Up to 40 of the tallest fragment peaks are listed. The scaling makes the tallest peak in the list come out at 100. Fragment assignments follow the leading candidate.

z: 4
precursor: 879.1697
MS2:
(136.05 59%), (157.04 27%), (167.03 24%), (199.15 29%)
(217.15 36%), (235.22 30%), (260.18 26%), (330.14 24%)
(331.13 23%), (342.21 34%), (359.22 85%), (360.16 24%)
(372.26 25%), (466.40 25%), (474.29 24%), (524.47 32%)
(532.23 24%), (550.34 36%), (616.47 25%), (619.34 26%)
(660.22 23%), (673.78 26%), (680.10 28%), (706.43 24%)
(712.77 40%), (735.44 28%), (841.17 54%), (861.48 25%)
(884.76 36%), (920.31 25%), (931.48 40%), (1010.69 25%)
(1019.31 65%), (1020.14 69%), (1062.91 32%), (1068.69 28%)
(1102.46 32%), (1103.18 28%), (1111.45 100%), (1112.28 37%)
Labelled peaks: none
Assignment: unassigned

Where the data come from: This one is from Mus musculus. Recorded on Orbitrap Fusion Lumos. Expect fragment mass errors of up to 0.5 m/z.